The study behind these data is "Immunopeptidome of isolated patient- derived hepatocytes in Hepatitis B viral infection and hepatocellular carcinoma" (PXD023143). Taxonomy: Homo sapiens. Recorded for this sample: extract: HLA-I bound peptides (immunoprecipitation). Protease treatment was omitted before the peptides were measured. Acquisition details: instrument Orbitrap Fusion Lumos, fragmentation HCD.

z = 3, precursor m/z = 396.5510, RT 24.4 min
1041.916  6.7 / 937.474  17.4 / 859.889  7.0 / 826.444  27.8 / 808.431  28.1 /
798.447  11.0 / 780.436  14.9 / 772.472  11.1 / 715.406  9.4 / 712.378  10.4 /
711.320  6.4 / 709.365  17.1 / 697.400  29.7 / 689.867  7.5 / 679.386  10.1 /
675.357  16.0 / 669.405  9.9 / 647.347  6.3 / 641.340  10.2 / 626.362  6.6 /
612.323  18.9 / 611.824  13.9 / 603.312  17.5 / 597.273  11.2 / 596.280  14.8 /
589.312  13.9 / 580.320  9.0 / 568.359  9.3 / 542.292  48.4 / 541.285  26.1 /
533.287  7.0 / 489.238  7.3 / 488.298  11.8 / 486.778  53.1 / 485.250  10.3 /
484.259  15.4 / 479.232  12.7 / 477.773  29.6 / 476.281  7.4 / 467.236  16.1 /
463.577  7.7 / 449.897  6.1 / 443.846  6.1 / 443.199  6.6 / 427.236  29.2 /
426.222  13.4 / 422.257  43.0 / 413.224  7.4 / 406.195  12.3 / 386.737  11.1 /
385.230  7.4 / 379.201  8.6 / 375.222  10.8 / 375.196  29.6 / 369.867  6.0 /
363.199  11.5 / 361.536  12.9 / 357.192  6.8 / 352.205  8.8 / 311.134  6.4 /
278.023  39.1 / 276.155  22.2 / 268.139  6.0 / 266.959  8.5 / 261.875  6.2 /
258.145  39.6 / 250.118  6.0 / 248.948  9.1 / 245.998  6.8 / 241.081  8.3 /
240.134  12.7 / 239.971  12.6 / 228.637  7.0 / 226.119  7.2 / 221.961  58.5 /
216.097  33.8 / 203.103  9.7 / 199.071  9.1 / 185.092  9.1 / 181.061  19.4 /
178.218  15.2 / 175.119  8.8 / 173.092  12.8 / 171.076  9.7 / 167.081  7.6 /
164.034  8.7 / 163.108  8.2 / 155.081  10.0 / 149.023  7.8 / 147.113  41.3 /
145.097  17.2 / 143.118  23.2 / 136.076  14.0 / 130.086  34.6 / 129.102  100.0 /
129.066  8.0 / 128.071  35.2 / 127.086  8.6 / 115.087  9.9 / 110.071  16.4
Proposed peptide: SQEAQRIVEK (99%)
Modified residues: none; Chemical formula: C49H86N16O18; Calculated monoisotopic mass: 1186.6306 Da; Bond coverage: 6 of 9; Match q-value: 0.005; Protein match: Trifunctional enzyme subunit alpha, mitochondrial (HADHA, P40939); Measured neutral mass: 1186.631 Da
Explained peaks: {"y1-18": 129.102, "y1-17": 130.086, "y1": 147.113, "b2-17": 199.071, "b2": 216.097, "y2-18": 258.145, "y2": 276.155, "y3": 375.222, "y6(2+)": 386.737, "y7(2+)": 422.257, "y8-18(2+)": 477.773, "int EAQR": 485.250, "y8(2+)": 486.778, "y9-17(2+)": 542.292, "y6": 772.472}